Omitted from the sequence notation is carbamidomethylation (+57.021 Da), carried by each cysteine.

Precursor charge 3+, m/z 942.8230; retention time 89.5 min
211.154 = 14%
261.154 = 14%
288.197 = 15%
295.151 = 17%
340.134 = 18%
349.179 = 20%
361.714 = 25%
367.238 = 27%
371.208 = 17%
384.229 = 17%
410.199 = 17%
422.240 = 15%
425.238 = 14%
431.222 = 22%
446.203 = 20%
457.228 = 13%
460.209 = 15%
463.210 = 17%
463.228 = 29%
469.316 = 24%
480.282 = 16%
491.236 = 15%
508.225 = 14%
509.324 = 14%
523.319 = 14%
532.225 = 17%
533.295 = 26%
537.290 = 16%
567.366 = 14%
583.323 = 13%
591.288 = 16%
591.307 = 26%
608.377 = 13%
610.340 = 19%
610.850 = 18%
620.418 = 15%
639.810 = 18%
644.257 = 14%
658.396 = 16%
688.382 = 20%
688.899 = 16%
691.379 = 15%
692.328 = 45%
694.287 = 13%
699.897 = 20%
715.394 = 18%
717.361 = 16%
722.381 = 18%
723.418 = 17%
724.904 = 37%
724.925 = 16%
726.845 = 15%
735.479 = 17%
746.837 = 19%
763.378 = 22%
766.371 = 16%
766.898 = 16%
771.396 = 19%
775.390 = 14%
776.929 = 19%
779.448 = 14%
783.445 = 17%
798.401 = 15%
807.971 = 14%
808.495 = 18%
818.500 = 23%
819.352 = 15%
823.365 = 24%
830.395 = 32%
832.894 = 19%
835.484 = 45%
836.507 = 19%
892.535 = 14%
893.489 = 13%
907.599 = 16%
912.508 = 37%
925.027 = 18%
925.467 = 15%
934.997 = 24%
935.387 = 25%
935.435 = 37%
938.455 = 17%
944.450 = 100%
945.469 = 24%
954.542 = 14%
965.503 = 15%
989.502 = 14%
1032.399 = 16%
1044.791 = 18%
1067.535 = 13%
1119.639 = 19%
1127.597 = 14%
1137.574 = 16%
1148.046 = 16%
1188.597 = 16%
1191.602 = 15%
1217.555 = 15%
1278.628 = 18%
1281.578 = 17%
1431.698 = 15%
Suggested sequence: NGVILGPAIAANAGGVAVSELEMTQNSSR - 90%
Formula: C118H200N36O42S
Mass error: +4.6 ppm
Backbone bonds with an ion: 8 of 28
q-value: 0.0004
Order not shown by the fragments: N1-I4, L5-A13, G14-V18, S19-E22, S27-R29
Fragment annotation:
- y3, 349.179
- b4, 384.229
- y4-NH3, 446.203
- y4, 463.228
- b5-NH3, 480.282
- y5, 591.288
- y6, 692.328
- y7, 823.365
- y16^2, 832.894
- y8-NH3, 935.387
- y11, 1281.578

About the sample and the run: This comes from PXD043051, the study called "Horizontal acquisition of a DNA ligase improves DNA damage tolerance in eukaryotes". Species of origin: Adineta vaga. The sample: material: whole animal soluble protein extract. Digest: trypsin. Acquisition instrument: timsTOF Pro.